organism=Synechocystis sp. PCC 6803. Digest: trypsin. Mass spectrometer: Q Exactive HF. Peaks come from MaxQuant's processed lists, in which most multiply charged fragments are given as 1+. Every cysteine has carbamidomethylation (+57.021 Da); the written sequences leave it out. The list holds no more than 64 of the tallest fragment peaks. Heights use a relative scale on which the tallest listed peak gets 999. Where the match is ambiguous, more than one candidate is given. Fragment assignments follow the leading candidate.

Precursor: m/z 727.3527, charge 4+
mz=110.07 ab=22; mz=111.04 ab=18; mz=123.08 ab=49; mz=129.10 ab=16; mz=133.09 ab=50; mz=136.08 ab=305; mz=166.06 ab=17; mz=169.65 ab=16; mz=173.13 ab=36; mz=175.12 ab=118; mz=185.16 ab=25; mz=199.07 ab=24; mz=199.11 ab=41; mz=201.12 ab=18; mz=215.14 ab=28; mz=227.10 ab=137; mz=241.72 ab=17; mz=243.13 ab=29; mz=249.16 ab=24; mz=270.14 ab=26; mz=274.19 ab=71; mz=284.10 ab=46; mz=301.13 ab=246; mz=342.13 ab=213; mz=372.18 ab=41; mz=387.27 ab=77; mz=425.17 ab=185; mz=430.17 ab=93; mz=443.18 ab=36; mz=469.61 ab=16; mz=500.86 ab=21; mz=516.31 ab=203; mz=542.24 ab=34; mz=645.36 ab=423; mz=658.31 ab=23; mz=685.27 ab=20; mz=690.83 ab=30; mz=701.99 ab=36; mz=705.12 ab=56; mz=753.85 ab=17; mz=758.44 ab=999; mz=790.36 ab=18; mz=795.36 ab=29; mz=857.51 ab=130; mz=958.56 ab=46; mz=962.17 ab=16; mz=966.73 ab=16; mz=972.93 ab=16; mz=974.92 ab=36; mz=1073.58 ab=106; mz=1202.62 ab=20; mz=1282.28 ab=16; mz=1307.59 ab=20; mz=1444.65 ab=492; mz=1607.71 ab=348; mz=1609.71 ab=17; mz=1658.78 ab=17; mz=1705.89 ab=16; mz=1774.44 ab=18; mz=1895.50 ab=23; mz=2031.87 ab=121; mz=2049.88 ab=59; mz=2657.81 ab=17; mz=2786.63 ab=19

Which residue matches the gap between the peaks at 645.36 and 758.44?
Observed 113.08, residue mass 113.08, matched to leucine or isoleucine (L/I).

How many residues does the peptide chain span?
Residue count: 24.

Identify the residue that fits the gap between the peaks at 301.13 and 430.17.
Gap: 129.04 | Match: glutamate (E) | Residue mass: 129.04

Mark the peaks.
175.12 y(1)+, 274.19 y(2)+, 387.27 y(3)+, 516.31 y(4)+, 645.36 y(5)+, 758.44 y(6)+, 857.51 y(7)+, 958.56 y(8)+, 1073.58 y(9)+, 1202.62 y(10)+, 301.13 b(2)+, 430.17 b(3)+, 658.31 b(11)++, 1444.65 b(12)+, 1607.71 b(13)+, 974.92 b(16)++, 2049.88 b(17)+, 795.36 b(13)-H2O++, 2031.87 b(17)-H2O+, 173.13 TV-CO internal, 199.11 PT internal, 201.12 TV internal, 215.14 IE-CO internal, 227.10 EP internal, 243.13 IE internal, 270.14 PTA internal, 342.13 PED internal, 372.18 IEE internal, 443.18 PEDT internal, 542.24 PEDTV internal, 110.07 H immonium, 136.08 Y immonium

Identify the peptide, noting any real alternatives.
YHEAM[Oxidation]LREPTAEYPEDTVIEELVR (99%)